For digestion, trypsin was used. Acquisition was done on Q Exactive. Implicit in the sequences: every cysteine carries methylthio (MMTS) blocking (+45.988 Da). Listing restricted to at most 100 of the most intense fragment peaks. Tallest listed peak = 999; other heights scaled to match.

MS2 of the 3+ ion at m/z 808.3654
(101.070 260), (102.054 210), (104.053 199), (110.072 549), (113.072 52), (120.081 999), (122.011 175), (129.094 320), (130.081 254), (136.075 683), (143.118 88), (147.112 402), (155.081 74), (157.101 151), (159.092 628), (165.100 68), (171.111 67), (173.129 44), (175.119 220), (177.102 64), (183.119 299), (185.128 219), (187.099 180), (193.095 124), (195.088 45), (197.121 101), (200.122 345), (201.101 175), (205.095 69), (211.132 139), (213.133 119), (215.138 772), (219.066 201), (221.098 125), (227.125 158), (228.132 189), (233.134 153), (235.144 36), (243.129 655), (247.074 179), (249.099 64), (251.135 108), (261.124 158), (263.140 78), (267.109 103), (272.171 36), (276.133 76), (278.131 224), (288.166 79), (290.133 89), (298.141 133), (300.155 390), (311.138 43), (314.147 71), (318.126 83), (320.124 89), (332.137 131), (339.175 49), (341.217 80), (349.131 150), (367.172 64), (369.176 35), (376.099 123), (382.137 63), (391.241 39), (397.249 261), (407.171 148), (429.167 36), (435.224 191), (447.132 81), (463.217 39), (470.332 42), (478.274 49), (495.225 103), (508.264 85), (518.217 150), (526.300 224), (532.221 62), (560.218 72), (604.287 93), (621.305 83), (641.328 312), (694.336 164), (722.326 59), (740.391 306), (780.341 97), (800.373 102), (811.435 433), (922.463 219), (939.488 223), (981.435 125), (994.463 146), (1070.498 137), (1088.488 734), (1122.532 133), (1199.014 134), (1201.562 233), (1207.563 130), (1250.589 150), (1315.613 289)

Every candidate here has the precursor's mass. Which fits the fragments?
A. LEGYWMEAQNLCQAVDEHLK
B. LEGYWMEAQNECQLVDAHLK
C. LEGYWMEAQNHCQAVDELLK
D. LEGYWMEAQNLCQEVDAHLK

A, sequence LEGYWMEAQNLCQAVDEHLK. b and y ions that find a matching peak: 15 for A, 9 for B, 8 for C and 12 for D.

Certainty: 99%
Peaks accounted for: 101.070 (Q immonium), 102.054 (E immonium), 104.053 (M immonium), 110.072 (H immonium), 136.075 (Y immonium), 143.118 (int. AV-CO), 147.112 (y1), 159.092 (W immonium), 171.111 (int. AV), 215.138 (a2), 228.132 (int. NL), 243.129 (b2), 249.099 (int. EH-H2O), 267.109 (int. EH), 290.133 (int. WM-CO), 300.155 (b3), 314.147 (int. AQN), 318.126 (int. WM), 382.137 (int. DEH), 397.249 (y3), 407.171 (int. GYW), 435.224 (a4), 463.217 (b4), 526.300 (y4), 641.328 (y5), 722.326 (y12++), 740.391 (y6), 780.341 (b6), 811.435 (y7), 922.463 (y8-NH3), 939.488 (y8), 1088.488 (y9), 1201.562 (y10), 1315.613 (y11)